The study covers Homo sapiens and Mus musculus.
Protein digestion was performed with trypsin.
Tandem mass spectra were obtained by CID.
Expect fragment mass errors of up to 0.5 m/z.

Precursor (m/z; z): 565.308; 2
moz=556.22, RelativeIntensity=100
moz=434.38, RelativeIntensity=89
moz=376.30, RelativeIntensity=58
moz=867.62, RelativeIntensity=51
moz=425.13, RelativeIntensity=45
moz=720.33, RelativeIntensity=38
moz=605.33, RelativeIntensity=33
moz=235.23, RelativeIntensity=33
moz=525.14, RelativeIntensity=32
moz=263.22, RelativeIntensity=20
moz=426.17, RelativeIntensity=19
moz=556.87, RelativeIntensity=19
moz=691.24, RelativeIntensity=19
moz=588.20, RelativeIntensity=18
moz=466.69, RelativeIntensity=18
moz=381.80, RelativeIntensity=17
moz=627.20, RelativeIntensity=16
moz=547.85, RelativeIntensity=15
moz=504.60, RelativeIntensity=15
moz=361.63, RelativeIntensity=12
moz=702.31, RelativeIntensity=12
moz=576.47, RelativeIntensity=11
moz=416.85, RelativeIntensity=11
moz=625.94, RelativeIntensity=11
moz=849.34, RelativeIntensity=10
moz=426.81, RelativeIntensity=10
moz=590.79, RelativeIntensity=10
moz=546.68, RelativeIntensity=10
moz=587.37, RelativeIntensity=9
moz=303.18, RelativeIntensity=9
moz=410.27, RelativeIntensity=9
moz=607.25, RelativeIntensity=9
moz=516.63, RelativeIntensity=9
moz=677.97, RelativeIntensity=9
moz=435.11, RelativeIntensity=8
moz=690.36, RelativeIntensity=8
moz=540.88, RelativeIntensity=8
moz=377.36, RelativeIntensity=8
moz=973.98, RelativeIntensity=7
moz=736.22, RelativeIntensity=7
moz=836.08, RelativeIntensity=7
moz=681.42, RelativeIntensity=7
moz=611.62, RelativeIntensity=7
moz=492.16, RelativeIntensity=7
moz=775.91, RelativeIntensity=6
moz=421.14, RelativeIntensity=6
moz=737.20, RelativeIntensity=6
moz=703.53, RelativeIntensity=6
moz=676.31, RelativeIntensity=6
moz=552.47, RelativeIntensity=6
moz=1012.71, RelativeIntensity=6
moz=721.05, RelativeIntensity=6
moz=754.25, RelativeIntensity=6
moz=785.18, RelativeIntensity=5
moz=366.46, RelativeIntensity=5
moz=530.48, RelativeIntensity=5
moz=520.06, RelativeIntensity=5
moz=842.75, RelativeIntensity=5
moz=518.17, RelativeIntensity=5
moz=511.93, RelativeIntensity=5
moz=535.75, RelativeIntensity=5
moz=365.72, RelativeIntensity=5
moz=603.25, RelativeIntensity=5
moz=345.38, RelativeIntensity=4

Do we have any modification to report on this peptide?
Yes, as follows: a TMT 6/10/11-plex tag on K7.

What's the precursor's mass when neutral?
Applying (m/z − 1.00728) × 2 yields 1128.601 Da.

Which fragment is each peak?
235.23: a2, 263.22: b2, 376.30: y1, 377.36: y1 13C, 410.27: b3, 434.38: y5++, 525.14: b4, 556.22: p-H2O++, 587.37: y3-H2O, 605.33: y3, 702.31: y4-H2O, 720.33: y4, 736.22: b6-H2O, 754.25: b6, 867.62: y5

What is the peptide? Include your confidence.
YVFDTQK(tmt) - fairly high